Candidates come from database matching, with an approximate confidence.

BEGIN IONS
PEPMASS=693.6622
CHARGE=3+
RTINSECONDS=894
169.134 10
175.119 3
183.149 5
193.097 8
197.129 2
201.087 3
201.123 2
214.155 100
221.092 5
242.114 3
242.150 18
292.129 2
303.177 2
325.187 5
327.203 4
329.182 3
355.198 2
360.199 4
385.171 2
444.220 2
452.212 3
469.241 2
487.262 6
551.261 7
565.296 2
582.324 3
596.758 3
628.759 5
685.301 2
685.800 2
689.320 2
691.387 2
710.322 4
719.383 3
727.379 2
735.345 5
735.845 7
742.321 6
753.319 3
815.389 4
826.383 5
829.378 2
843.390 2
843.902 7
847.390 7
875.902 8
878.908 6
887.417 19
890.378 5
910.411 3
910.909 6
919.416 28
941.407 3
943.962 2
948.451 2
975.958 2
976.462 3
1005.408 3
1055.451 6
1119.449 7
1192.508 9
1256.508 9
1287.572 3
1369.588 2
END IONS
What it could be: {"[Carbamidomethyl]-ALSGPINIHNDHSDTM[Oxidation]GAR": "probable, 85%"}
Formula: C84H135N29O31S | Monoisotopic mass: 2077.9600 Da | Mass error: +2.3 ppm | Explained intensity: 78% | Cleavages seen: 15 of 18 | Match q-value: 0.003 | Precursor neutral mass: 2077.965 Da | Order not shown by the fragments: P5-I6, S13-D14, G17-A18
Peak identities: y1 = 175.12, internal-LS = 201.12, a2 = 214.16, internal-SGP = 242.11, b2 = 242.15, y3 = 303.18, internal-PIN = 325.19, b3 = 329.18, internal-LSGP = 355.20, y5-CH4SO = 487.26, y5 = 551.26, y11-CH4SO++ = 596.76, y11++ = 628.76, y12++ = 685.30, y12++ M+1 = 685.80, y7-CH4SO = 689.32, y13-CH4SO++ = 710.32, y13++ = 742.32, y7 = 753.32, b15++ = 815.39, y8-CH4SO = 826.38, y16-CH4SO++ = 843.90, y15++ = 847.39, y16++ = 875.90, y17-CH4SO++ = 887.42, y8 = 890.38, y17-H2O++ = 910.41, y17-NH3++ = 910.91, y17++ = 919.42, y9-CH4SO = 941.41, y18-CH4SO++ = 943.96, y18++ = 975.96, y18++ M+1 = 976.46, y9 = 1005.41, y10-CH4SO = 1055.45, y10 = 1119.45, y11-CH4SO = 1192.51, y11 = 1256.51, y12 = 1369.59

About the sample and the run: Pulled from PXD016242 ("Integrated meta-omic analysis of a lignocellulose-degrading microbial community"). Sample conditions: organism: SEM1b microbial consortium (Ruminiclostridium thermocellum, Coprothermobacter proteolyticus, Methanothermobacter thermautotrophicus and others); material: cells from culture; medium: spruce cellulose medium; time: 38 h. The proteins were cleaved with trypsin. The fragmentation method was HCD, and the measurements were made on Q Exactive.